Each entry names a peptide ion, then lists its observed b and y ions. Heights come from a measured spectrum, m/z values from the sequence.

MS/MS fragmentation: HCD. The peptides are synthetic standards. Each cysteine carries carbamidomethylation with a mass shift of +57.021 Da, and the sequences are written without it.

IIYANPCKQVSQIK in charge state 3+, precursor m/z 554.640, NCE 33
147.113  7% (y1+)
227.175  12% (b2+)
260.197  5% (y2+)
388.255  1% (y3+)
390.239  2% (b3+)
475.287  9% (y4+)
544.300  5% (y9++)
574.356  6% (y5+)
601.322  100% (y10++)
636.840  13% (y11++)
637.832  3% (b11++)
702.414  5% (y6+)
718.372  4% (y12++)
774.914  1% (y13++)
1201.636  10% (y10+)
1272.673  1% (y11+)

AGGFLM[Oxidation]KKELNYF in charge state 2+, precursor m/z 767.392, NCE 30
129.066  7% (b2+)
166.086  14% (y1+)
186.087  28% (b3+)
329.150  100% (y2+)
333.156  72% (b4+)
443.193  14% (y3+)
446.240  26% (b5+)
546.299  42% (b10++)
593.275  16% (b6+)
603.321  33% (b11++)
674.852  9% (y10++)
684.853  37% (b12++)
813.414  23% (y6+)
941.509  19% (y7+)
978.508  23% (b9+)
1088.544  16% (y8+)
1091.592  37% (b10+)
1205.635  16% (b11+)

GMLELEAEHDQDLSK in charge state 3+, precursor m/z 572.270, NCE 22
189.069  15% (b2+)
234.145  1% (y2+)
302.153  6% (b3+)
347.229  1% (y3+)
431.196  3% (b4+)
521.744  4% (y9++)
544.280  2% (b5+)
586.265  10% (y10++)
642.807  37% (y11++)
707.328  58% (y12++)
763.870  100% (y13++)

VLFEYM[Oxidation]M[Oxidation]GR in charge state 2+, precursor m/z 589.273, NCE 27
213.160  53% (b2+)
232.140  3% (y2+)
345.141  5% (y5++)
360.228  9% (b3+)
379.176  5% (y3+)
409.662  2% (y6++)
483.196  76% (y7++)
489.271  5% (b4+)
526.211  15% (y4+)
539.738  16% (y8++)
689.275  49% (y5+)
818.317  48% (y6+)
965.386  100% (y7+)
1078.470  7% (y8+)